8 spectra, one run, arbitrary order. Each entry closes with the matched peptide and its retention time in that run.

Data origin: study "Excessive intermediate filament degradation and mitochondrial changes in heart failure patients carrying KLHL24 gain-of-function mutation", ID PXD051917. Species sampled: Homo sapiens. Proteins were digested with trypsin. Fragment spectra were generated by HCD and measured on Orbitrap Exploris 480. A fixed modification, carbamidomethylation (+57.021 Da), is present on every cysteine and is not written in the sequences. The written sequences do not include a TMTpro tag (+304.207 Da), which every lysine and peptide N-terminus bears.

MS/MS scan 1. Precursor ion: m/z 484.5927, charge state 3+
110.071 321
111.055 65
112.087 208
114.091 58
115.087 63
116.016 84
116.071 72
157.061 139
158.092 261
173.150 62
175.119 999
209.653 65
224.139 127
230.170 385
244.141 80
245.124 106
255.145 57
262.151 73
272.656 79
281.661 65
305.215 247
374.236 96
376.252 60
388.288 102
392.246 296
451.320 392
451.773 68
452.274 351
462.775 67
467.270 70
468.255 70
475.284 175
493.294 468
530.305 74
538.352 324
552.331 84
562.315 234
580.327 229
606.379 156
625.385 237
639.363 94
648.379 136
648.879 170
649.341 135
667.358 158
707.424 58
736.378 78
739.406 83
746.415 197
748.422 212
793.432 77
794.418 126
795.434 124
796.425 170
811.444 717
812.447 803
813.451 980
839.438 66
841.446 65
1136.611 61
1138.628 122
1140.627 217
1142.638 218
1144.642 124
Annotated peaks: 493.294 b(2), 451.320 y(1), 538.352 y(2), 392.246 b(1), 305.215 tag ion, 625.385 y(3), 562.315 b(3)-H2O, 580.327 b(3), 475.284 b(2)-H2O, 667.358 b(4), 649.341 b(4)-H2O, 639.363 a(4), 552.331 a(3)
Sequence: STSSCSSK
Confidence: almost certain, 99%
tR = 43.7 min

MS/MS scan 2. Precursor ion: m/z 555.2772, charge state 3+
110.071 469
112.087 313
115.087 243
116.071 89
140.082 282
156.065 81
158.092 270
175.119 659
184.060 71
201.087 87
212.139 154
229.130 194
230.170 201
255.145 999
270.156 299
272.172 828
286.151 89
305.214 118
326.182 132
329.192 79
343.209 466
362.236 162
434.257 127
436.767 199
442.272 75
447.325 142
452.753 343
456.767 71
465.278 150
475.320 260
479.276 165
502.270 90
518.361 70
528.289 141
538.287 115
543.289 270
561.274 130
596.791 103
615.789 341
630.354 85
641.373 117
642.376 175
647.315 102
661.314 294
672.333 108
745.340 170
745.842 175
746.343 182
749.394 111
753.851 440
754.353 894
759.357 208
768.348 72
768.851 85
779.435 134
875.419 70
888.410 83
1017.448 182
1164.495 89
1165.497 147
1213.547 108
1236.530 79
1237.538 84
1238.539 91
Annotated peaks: 255.145 y(2)-NH3, 272.172 y(2), 175.119 y(1), 343.209 y(3), 615.789 y(11) 2+, 112.087 immonium R-NH3, 661.314 b(9) 2+, 543.289 y(5), 158.092 y(1)-NH3, 759.357 y(7), 1017.448 y(9), 326.182 y(3)-NH3, 561.274 b(7) 2+, 434.257 b(1), 305.214 tag ion, 1213.547 y(11)-NH3, 672.333 y(6), 596.791 b(8) 2+, 286.151 int. RE, 201.087 int. EA, 630.354 b(3)-NH3, 888.410 y(8)
Sequence: EGREESEAEAPR
Confidence: almost certain, 99%
tR = 39.5 min

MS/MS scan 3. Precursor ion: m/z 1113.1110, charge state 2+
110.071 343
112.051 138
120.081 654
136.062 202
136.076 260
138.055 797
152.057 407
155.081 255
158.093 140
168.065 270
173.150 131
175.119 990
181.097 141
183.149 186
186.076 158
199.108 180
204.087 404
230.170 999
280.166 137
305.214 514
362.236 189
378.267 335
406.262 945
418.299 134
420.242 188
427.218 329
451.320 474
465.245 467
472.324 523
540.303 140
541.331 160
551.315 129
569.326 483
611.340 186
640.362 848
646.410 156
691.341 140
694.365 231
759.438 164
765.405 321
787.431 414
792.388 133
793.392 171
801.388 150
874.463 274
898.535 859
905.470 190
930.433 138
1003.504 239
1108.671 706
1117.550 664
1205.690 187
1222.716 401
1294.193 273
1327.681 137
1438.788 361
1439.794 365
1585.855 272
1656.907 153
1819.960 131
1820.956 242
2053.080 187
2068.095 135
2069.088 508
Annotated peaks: 175.119 y(1), 406.262 b(1), 898.535 y(8), 640.362 b(3), 1108.671 y(10), 1117.550 b(7), 120.081 immonium F, 472.324 y(4), 305.214 tag ion, 569.326 b(2), 787.431 b(4), 1222.716 y(11), 1439.794 y(13) isotope, 1438.788 y(13), 378.267 a(1), 427.218 int. PTVE, 874.463 b(5), 1585.855 y(14), 136.076 immonium Y, 1820.956 y(16) isotope, 1003.504 b(6), 1205.690 y(11)-NH3, 611.340 int. PTVEIA, 199.108 int. PT, 759.438 a(4), 541.331 a(2), 1656.907 y(15), 181.097 int. PT-H2O, 158.093 y(1)-NH3, 540.303 int. PTVEI, 1327.681 b(9), 1819.960 y(16), 551.315 b(2)-H2O
Sequence: TYAFSENPLPTVEIAIR
Confidence: almost certain, 99%
tR = 121.2 min

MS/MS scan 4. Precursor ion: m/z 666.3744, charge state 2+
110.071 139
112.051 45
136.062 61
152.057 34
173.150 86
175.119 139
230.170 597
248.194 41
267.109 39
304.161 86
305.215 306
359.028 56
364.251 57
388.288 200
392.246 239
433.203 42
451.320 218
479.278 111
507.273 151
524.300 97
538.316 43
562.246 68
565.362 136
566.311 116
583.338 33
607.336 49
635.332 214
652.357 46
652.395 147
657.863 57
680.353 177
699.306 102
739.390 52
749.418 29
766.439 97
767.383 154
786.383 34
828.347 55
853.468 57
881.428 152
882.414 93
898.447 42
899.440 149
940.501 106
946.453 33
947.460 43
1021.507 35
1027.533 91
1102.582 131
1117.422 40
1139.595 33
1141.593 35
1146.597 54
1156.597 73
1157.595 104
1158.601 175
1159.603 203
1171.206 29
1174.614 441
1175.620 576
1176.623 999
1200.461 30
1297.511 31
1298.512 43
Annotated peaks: 305.215 tag ion, 392.246 b(1), 451.320 y(1), 680.353 b(4), 767.383 b(5), 881.428 b(6), 652.395 y(3), 565.362 y(2), 566.311 b(3), 479.278 b(2), 940.501 y(6), 766.439 y(4), 853.468 y(5), 364.251 a(1), 657.863 parent-NH3 2+, 739.390 a(5), 652.357 a(4), 538.316 a(3), 749.418 y(4)-NH3
Sequence: SSSNSNK
Confidence: almost certain, 99%
Looks chimeric with: SDQPM(+15.99)CEEHEEER (3+, m/z 665.95): 175.119 y(1), 304.161 y(2), 433.203 y(3), 507.273 b(2), 562.246 y(4), 635.332 b(3), 699.306 y(5), 828.347 y(6), 1117.422 y(8)
tR = 38.6 min

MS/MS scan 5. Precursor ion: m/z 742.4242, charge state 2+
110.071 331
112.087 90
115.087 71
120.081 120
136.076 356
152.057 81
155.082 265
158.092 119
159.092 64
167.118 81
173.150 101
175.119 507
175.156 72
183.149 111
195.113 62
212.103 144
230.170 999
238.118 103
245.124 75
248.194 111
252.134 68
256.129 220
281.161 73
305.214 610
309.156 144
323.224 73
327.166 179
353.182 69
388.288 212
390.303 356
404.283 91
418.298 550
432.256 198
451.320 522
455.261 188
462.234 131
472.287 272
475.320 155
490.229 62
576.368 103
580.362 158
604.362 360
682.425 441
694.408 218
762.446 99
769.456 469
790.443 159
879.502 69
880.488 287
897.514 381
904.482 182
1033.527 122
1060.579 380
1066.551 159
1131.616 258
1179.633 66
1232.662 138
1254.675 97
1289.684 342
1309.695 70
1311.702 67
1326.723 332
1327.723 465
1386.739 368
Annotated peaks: 305.214 tag ion, 418.298 b(1), 451.320 y(1), 604.362 b(3), 390.303 a(1), 880.488 y(4), 694.408 y(3), 904.482 b(5), 790.443 b(4), 1066.551 y(6), 580.362 y(2), 475.320 b(2), 1033.527 b(6), 576.368 a(3), 762.446 a(4), 159.092 immonium W
Sequence: LGEWNEK
Confidence: almost certain, 99%
tR = 87.4 min

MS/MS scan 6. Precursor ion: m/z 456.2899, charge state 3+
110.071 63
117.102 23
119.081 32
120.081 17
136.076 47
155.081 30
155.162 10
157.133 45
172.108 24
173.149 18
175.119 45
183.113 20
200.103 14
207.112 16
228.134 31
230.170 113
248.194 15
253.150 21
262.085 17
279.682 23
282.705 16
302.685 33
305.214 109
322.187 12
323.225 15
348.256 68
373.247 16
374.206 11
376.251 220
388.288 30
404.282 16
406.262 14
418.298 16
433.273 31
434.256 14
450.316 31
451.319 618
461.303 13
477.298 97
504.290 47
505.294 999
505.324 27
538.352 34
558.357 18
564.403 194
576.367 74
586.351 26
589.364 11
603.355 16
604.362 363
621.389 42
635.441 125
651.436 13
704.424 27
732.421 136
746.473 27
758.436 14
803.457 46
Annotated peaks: 505.294 b(2), 451.319 y(1), 604.362 b(3), 376.251 b(1), 564.403 y(2), 732.421 b(4), 635.441 y(3), 305.214 tag ion, 477.298 a(2), 576.367 a(3), 348.256 a(1), 803.457 b(5), 228.134 int. VQ, 746.473 y(4)-NH3, 704.424 a(4), 586.351 b(3)-H2O, 172.108 int. QA-CO, 282.705 y(2) 2+, 200.103 int. QA
Sequence: AEVQALK
Confidence: almost certain, 99%
tR = 77.9 min

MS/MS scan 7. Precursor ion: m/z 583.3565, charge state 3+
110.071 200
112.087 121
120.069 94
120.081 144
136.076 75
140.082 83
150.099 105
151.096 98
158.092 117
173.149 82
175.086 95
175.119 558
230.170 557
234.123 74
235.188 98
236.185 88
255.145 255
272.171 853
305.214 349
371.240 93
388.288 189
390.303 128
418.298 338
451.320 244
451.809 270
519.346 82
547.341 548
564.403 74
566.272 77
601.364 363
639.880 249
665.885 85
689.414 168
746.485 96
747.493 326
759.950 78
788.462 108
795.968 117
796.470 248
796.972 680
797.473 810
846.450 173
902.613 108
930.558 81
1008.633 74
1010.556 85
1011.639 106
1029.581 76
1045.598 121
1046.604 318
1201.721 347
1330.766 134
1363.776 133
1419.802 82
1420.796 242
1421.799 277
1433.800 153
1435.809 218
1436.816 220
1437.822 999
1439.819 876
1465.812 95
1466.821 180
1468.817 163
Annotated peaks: 272.171 y(2), 175.119 y(1), 547.341 b(2), 601.364 y(8) 2+, 305.214 tag ion, 1201.721 y(8), 418.298 b(1), 451.809 y(5) 2+, 255.145 y(2)-NH3, 639.880 b(6) 2+, 846.450 b(5), 689.414 b(7) 2+, 1330.766 y(9), 390.303 a(1), 112.087 immonium R-NH3, 158.092 y(1)-NH3, 902.613 y(5), 371.240 y(3), 665.885 y(9) 2+, 519.346 a(2), 930.558 int. PSDKVV
Sequence: LEPSDKVVPR
Confidence: almost certain, 99%
tR = 77.1 min

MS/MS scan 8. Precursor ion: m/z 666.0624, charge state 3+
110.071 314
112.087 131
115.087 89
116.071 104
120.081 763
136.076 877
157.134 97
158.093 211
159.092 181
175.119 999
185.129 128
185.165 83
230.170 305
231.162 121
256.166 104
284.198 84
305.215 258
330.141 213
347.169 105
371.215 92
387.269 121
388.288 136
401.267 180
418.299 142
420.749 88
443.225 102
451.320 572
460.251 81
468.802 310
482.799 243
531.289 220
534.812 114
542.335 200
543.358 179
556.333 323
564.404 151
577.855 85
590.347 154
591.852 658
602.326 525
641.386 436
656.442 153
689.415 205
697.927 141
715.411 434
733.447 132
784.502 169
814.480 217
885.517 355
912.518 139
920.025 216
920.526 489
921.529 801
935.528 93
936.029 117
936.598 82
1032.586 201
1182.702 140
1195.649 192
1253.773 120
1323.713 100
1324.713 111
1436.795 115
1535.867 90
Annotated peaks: 175.119 y(1), 136.076 immonium Y, 120.081 immonium F, 591.852 b(7) 2+, 602.326 y(6), 641.386 b(8) 2+, 715.411 y(7), 885.517 y(9), 556.333 b(6) 2+, 305.215 tag ion, 482.799 b(5) 2+, 531.289 y(5), 814.480 y(8), 330.141 y(3)-NH3, 158.093 y(1)-NH3, 689.415 b(9)-NH3 2+, 1032.586 y(10), 1195.649 y(11), 401.267 b(4) 2+, 543.358 b(2)-NH3, 784.502 b(4)-NH3, 656.442 b(3)-NH3, 697.927 b(9) 2+, 1182.702 b(7), 733.447 b(10) 2+, 112.087 immonium R-NH3, 185.129 int. IA, 231.162 b(1) 2+, 1436.795 y(13), 1324.713 y(12) isotope, 347.169 y(3), 256.166 int. IAA, 443.225 y(4)-NH3, 1323.713 y(12), 157.134 int. IA-CO, 1535.867 y(14), 284.198 int. AVI, 460.251 y(4)
Sequence: RVIQYFAVIAAIGDR
Confidence: almost certain, 99%
tR = 128.5 min